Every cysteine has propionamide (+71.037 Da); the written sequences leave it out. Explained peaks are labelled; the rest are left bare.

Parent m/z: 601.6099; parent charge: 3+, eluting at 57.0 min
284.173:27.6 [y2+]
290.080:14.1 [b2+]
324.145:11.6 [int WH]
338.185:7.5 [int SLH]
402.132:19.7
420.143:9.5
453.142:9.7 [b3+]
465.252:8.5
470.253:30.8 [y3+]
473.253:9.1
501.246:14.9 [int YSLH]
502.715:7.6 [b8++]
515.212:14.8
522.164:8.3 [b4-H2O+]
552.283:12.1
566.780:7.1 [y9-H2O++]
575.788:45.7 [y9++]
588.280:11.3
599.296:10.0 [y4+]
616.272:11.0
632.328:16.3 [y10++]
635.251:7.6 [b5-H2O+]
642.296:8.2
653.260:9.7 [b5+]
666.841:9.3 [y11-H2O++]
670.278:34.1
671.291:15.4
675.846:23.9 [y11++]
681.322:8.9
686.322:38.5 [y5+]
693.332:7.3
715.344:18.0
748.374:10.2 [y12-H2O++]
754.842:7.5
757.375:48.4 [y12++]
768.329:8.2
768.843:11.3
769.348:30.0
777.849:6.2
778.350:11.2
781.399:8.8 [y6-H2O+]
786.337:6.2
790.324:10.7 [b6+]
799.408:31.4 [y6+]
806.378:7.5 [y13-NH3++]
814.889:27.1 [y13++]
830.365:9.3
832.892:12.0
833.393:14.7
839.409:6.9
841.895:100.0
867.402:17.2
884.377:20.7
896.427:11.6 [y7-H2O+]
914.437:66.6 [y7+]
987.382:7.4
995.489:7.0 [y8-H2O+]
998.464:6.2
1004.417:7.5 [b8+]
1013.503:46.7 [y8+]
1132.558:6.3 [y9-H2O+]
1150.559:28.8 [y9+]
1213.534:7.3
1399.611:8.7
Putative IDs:
#1 CDYSLHVDISEWHK: 99%
Mods: only the fixed ones; Elemental formula: C80H115N21O25S; Theoretical neutral mass: 1801.8094 Da; Backbone bonds with an ion: 12 of 13; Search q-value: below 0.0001; Source protein: Dihydropyrimidinase-related protein 2 (DPYSL2, Q16555); Location: 133-146; Protein's organism: Homo sapiens; Precursor neutral mass: 1801.808 Da; Termini: one end was not made by the enzyme; Order not shown by the fragments: H13-K14

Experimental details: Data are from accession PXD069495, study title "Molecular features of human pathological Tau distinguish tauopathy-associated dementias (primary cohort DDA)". Sample source (organism): Homo sapiens. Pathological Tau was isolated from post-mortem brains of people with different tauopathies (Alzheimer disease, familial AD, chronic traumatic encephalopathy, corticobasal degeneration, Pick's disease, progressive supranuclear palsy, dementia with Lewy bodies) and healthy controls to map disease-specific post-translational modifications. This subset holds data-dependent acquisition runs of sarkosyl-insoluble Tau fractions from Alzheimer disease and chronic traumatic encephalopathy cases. Sample conditions: material: cerebral cortex; clinical group: chronic traumatic encephalopathy; extract: sarkosyl-insoluble fraction. The peptides come from proteins digested with trypsin. Spectra were acquired on timsTOF Pro.